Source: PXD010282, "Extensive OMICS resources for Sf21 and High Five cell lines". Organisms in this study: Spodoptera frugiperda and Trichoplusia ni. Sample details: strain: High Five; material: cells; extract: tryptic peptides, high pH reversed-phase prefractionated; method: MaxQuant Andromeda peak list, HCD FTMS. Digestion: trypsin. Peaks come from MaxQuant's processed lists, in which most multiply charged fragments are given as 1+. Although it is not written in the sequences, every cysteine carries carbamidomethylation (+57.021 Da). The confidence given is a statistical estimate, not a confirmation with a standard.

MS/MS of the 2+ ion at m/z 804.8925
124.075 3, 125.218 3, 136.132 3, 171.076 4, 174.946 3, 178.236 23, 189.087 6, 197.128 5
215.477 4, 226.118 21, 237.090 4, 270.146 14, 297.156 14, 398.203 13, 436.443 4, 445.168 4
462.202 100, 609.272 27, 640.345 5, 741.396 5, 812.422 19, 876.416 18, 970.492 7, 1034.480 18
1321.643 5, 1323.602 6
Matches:
* TSVSSIGTPM[Oxidation]EDQIK - strong
Mods: oxidation on M10 | Monoisotopic mass: 1607.7713 Da | Share of listed intensity explained: 25% | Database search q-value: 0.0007 | Protein match: Zinc finger CCCH domain-containing protein 14 (LOC113495671, A0A7E5VPS4) | Position in protein: 234-248 | Protein's organism: Trichoplusia ni | Precursor neutral mass: 1607.770 Da | Order taken from the database: T1-S2, S4-I6, G7-T8, P9-K15
Annotated peaks: 171.076 is b2-H2O, 189.087 is b2, 270.146 is b3-H2O, 812.422 is b9-H2O, 876.416 is y7, 1034.480 is y9, 1321.643 is y12